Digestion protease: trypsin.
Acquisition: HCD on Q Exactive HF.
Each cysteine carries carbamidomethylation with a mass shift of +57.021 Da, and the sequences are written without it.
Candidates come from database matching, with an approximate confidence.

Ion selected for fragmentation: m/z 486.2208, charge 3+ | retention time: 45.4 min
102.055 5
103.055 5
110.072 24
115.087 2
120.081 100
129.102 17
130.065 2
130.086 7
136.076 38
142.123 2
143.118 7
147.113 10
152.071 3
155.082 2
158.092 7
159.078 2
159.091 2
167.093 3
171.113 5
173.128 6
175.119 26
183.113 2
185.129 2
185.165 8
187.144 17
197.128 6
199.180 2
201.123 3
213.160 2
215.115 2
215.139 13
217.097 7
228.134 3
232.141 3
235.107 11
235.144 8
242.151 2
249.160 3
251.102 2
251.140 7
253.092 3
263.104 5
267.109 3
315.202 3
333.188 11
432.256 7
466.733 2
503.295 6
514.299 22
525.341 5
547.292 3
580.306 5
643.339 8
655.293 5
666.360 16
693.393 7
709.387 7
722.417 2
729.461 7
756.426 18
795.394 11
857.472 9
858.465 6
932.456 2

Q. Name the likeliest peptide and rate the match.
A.
- FDFDHEYAVTGR [99%]

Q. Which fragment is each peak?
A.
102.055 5 imm(E)
103.055 5 unassigned
110.072 24 imm(H)
115.087 2 unassigned
120.081 100 imm(F)
129.102 17 unassigned
130.065 2 unassigned
130.086 7 unassigned
136.076 38 imm(Y)
142.123 2 unassigned
143.118 7 internal AV-CO
147.113 10 unassigned
152.071 3 unassigned
155.082 2 unassigned
158.092 7 y1-NH3
159.078 2 internal TG
159.091 2 unassigned
167.093 3 unassigned
171.113 5 internal AV
173.128 6 internal VT-CO
175.119 26 y1
183.113 2 internal VT-H2O
185.129 2 unassigned
185.165 8 unassigned
187.144 17 unassigned
197.128 6 unassigned
199.180 2 unassigned
201.123 3 internal VT
213.160 2 unassigned
215.115 2 y2-NH3
215.139 13 unassigned
217.097 7 unassigned
228.134 3 unassigned
232.141 3 y2
235.107 11 a2
235.144 8 unassigned
242.151 2 unassigned
249.160 3 unassigned
251.102 2 unassigned
251.140 7 unassigned
253.092 3 internal DH
263.104 5 b2
267.109 3 internal HE
315.202 3 unassigned
333.188 11 y3
432.256 7 y4
466.733 2 y8^2+
503.295 6 y5
514.299 22 unassigned
525.341 5 unassigned
547.292 3 unassigned
580.306 5 unassigned
643.339 8 unassigned
655.293 5 y11^2+
666.360 16 y6
693.393 7 unassigned
709.387 7 unassigned
722.417 2 unassigned
729.461 7 unassigned
756.426 18 unassigned
795.394 11 y7
857.472 9 unassigned
858.465 6 unassigned
932.456 2 y8
Looks chimeric with: ITLEPLER [z=2] - 215.14 -> b2, 514.30 -> y4, 643.34 -> y5, 756.43 -> y6, 857.47 -> y7